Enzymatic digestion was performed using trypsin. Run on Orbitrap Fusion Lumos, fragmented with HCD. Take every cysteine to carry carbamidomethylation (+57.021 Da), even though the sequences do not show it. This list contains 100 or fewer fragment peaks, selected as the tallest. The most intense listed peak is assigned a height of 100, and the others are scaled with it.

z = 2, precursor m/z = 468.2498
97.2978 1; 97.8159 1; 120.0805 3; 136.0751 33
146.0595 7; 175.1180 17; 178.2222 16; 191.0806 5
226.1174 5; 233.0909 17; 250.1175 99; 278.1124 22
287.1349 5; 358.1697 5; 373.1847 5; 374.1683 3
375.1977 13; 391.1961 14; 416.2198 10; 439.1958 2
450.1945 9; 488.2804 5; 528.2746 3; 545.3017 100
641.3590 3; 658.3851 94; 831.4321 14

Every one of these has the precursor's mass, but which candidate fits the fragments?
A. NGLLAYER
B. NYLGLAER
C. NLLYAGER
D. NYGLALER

B.

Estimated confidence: 99%
Peak assignments: 136.0751: imm(Y), 175.1180: y(1), 250.1175: a(2), 278.1124: b(2), 287.1349: y(2)-NH3, 358.1697: y(3)-NH3, 373.1847: b(3)-H2O, 374.1683: b(3)-NH3, 375.1977: y(3), 391.1961: b(3), 488.2804: y(4), 528.2746: y(5)-NH3, 545.3017: y(5), 641.3590: y(6)-NH3, 658.3851: y(6)